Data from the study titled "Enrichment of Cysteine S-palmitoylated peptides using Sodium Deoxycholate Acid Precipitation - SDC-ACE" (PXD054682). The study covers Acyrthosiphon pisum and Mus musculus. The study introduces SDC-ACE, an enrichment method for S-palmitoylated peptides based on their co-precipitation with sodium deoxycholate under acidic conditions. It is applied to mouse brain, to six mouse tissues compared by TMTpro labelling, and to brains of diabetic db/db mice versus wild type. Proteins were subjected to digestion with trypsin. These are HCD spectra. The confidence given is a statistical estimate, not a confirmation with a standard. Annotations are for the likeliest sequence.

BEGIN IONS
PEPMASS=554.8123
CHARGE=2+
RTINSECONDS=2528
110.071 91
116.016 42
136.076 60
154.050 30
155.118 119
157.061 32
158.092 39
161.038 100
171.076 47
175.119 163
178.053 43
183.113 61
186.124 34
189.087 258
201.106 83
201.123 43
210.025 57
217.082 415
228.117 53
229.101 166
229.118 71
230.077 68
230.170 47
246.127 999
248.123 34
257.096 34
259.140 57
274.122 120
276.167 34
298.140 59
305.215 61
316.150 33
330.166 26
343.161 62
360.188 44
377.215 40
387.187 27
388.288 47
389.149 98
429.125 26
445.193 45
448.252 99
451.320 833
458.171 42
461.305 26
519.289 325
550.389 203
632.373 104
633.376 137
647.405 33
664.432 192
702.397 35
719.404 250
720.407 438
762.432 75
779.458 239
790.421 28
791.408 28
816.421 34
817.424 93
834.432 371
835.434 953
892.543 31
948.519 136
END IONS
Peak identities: 451.320 (y1 +K[TMTpro]) | 550.389 (y2 +V) | 664.432 (y3 +N) | 779.458 (y4 +D) | 892.543 (y5 +I) | 217.082 (b2 +SE) | 330.166 (b3 +I) | 445.193 (b4 +D) | 647.405 (y3-NH3) | 762.432 (y4-NH3) | 189.087 (a2) | 343.161 (int(IDN)) | 305.215 (tag ion)
Match: SEIDNVK[TMTpro]
Confidence: very high, 98%
Elemental formula: C41[13C]7H82N10[15N]2O17
Theoretical neutral mass: 1107.6096 Da
Precursor error: +0.4 ppm
Explained intensity: 29%
Residues whose order the peaks leave open: S1-E2